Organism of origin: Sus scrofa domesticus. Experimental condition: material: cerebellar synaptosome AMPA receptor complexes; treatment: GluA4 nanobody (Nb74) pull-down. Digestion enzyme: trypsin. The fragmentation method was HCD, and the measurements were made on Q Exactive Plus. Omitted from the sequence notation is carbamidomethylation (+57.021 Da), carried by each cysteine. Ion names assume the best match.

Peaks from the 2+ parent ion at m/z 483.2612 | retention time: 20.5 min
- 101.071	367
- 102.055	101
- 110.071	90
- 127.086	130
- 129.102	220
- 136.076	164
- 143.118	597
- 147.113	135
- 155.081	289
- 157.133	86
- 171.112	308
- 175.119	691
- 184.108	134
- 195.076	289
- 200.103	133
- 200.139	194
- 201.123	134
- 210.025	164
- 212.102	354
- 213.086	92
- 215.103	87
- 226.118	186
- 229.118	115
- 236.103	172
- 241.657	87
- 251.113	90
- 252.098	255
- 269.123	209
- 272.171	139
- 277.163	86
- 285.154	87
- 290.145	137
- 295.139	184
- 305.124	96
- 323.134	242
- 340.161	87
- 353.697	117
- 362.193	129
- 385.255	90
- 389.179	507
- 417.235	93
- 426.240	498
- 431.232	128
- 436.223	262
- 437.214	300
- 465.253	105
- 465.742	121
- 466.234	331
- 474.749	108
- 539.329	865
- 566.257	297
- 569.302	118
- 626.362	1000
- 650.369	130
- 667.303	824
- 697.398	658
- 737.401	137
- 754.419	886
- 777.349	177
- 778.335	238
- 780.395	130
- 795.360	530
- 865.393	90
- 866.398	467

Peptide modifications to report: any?
No reportable modification.

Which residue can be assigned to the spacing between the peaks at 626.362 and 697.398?
The two peaks differ by 71.036; this matches alanine (A), residue mass 71.037.

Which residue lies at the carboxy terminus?
That is arginine (R).

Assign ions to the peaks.
127.086 int(PG-CO)
155.081 int(PG)
175.119 y1
184.108 a2
195.076 b2-NH3
212.102 b2
226.118 int(PGA)
251.113 b3-H2O
252.098 b3-NH3
269.123 b3
323.134 b4-NH3
340.161 b4
385.255 y3
417.235 y9-H2O²⁺
426.240 y9²⁺
474.749 prec-NH3²⁺
539.329 y5
626.362 y6
697.398 y7
754.419 y8

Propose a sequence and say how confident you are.
NPGASGPPLR, 0.99
Apparently also in the isolation window: VAQTEFDR (2+, m/z 483.24): b2 171.112, y2 290.145, y3 437.214, y4 566.257, y5 667.303, y6 795.360, y7 866.398